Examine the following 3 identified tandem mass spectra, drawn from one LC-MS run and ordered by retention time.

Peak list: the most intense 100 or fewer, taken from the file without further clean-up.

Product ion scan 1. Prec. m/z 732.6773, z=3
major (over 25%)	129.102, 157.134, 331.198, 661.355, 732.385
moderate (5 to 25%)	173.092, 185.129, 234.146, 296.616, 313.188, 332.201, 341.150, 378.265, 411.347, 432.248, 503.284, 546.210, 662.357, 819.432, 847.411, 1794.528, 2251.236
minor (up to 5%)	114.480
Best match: AIEDDSVKETDSSSASAATPSK (prob. 0.90)
Ion assignments:
129.102,y1-H2O
157.134,a2
173.092,int AT
185.129,b2
234.146,y2
313.188,y3-H2O
331.198,y3
332.201,y3 M+1
432.248,y4
503.284,y5
661.355,y7
662.357,y7 M+1
819.432,y9

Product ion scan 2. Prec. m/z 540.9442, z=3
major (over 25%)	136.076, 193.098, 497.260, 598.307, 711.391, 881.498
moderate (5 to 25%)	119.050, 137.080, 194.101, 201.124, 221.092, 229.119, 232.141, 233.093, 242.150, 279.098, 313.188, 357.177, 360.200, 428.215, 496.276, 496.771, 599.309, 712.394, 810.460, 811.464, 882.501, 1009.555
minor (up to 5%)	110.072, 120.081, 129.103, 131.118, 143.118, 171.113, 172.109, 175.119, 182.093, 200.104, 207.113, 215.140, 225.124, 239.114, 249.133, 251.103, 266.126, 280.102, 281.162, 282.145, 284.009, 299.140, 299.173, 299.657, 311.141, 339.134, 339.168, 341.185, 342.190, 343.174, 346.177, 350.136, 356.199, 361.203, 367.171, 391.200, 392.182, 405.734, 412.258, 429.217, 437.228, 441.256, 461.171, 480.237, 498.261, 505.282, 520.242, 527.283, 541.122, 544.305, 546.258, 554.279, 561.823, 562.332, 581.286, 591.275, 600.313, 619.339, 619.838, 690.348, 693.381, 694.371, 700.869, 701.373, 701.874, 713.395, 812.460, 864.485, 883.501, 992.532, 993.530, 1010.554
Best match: GYYDLQAVLTHQGR (prob. 0.99)
Ion assignments:
110.072,imm. H
136.076,imm. Y
137.080,imm. Y M+1
143.118,int AV-CO
171.113,int AV
172.109,int QA-CO
175.119,y1
193.098,a2
194.101,a2 M+1
200.104,int QA
201.124,int DL-CO
215.140,int LT
221.092,b2
229.119,int DL
232.141,y2
239.114,int TH
242.150,int LQ
249.133,y4 2+
251.103,int YD-CO
266.126,int HQ
279.098,int YD
280.102,int YD M+1
299.173,int QAV
299.657,y5 2+
313.188,int LQA
342.190,y3-H2O
343.174,y3-NH3
356.199,y6 2+
357.177,int DLQ
360.200,y3
361.203,y3 M+1
367.171,int THQ
392.182,int YDL
405.734,y7 2+
412.258,int LQAV
428.215,int DLQA
429.217,int DLQA M+1
441.256,y8 2+
480.237,y4-NH3
496.276,y9-H2O 2+
496.771,y9-NH3 2+
497.260,y4
498.261,y4 M+1
505.282,y9 2+
520.242,int YDLQ
561.823,y10 2+
581.286,y5-NH3
598.307,y5
599.309,y5 M+1
600.313,y5 M+2
619.339,y11 2+
619.838,y11 2+ M+1
693.381,y6-H2O
694.371,y6-NH3
700.869,y12 2+
701.373,y12 2+ M+1
701.874,y12 2+ M+2
711.391,y6
712.394,y6 M+1
713.395,y6 M+2
810.460,y7
811.464,y7 M+1
812.460,y7 M+2
881.498,y8
882.501,y8 M+1
883.501,y8 M+2
992.532,y9-NH3
993.530,y9-NH3 M+1
1009.555,y9
1010.554,y9 M+1

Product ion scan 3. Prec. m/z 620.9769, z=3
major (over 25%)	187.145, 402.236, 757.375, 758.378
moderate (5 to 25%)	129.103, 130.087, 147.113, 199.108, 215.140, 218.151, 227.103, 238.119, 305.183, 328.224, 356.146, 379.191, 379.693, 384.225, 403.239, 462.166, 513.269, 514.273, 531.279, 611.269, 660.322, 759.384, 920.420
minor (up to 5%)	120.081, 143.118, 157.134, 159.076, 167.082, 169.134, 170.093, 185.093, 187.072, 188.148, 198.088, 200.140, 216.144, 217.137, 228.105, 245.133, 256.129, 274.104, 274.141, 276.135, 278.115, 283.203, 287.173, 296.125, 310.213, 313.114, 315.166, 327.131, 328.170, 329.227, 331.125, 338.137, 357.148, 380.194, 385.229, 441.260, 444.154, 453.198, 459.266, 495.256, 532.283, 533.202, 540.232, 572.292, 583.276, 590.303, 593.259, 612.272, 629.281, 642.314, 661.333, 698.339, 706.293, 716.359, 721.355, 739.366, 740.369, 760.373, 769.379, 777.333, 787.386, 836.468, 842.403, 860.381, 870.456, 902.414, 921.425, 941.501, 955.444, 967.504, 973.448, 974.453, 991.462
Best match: TLLMMGSADALPEEPSAK (prob. 0.99)
Ion assignments:
129.103,y1-H2O
130.087,y1-NH3
147.113,y1
159.076,int SA
167.082,int PS-H2O
185.093,int PS
187.072,int AD
187.145,a2
188.148,a2 M+1
199.108,int PE-CO
200.140,y2-H2O
215.140,b2
216.144,b2 M+1
217.137,int LM-CO
218.151,y2
227.103,int PE
228.105,int PE M+1
238.119,int PSA-H2O
245.133,int LM
256.129,int PSA
274.104,int SAD
287.173,y3-H2O
305.183,y3
310.213,b3-H2O
328.224,b3
329.227,b3 M+1
331.125,int GSAD
338.137,int PEE-H2O
356.146,int PEE
357.148,int PEE M+1
379.191,y7 2+
379.693,y7 2+ M+1
380.194,y7 2+ M+2
384.225,y4-H2O
385.229,y4-H2O M+1
402.236,y4
403.239,y4 M+1
453.198,int PEEP
459.266,b4
513.269,y5-H2O
514.273,y5-H2O M+1
531.279,y5
532.283,y5 M+1
540.232,int PEEPS
572.292,b5-H2O
590.303,b5
611.269,int PEEPSA
612.272,int PEEPSA M+1
642.314,y6-H2O
660.322,y6
739.366,y7-H2O
740.369,y7-H2O M+1
757.375,y7
758.378,y7 M+1
759.384,y7 M+2
787.386,b8-H2O
870.456,y8
902.414,b9-H2O
920.420,b9
921.425,b9 M+1
941.501,y9
973.448,b10-H2O
974.453,b10-H2O M+1
991.462,b10

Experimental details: organism=Homo sapiens. The method of fragmentation was HCD.